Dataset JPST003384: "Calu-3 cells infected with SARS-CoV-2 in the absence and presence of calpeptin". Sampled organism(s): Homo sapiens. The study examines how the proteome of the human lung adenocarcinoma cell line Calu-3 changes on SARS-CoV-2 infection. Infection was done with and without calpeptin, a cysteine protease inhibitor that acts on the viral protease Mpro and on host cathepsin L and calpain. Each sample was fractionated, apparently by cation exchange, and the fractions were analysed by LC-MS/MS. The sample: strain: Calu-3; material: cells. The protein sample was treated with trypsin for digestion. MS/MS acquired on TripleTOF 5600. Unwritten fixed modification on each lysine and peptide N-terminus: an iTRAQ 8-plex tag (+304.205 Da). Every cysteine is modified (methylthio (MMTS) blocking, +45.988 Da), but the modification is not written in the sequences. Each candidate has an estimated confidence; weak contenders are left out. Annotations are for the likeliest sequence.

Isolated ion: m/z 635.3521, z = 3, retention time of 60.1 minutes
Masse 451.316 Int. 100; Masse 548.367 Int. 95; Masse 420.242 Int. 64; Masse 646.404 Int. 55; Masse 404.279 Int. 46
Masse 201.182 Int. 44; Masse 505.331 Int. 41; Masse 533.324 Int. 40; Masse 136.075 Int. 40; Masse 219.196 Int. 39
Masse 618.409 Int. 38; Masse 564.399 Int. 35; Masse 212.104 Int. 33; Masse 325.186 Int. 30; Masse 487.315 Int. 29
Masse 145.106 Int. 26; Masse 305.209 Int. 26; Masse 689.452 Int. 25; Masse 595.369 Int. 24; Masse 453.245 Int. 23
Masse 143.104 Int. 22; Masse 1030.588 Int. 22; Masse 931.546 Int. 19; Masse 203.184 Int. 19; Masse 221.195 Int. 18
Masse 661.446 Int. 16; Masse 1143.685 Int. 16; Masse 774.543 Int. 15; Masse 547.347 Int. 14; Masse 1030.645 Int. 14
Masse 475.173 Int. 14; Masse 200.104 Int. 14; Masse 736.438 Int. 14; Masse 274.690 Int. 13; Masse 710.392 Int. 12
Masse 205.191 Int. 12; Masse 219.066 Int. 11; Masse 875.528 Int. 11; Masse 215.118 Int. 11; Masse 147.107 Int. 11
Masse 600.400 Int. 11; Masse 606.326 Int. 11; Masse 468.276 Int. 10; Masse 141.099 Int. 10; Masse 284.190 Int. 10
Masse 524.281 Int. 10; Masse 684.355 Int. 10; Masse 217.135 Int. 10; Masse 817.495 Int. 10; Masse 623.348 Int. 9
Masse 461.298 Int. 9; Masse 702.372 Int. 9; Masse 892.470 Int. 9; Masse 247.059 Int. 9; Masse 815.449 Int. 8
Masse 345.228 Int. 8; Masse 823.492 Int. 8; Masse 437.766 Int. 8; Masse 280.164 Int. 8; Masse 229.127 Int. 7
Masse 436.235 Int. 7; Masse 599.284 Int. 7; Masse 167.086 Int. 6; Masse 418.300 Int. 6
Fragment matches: 451.316 [y1], 564.399 [y2], 420.242 [b1], 533.324 [b2], 646.404 [b3], 892.470 [b5], 505.331 [a2], 618.409 [a3], 136.075 [Y immonium]
Likeliest peptide: DILPCLDGYLK, firm
Elemental formula: C72[13C]14H142N18[15N]2O23S2
Calculated monoisotopic mass: 1903.0409 Da
Precursor error: -3.3 ppm
Intensity explained: 31%
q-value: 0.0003
Protein: DNA-dependent protein kinase catalytic subunit (PRKDC, P78527)
Species: Homo sapiens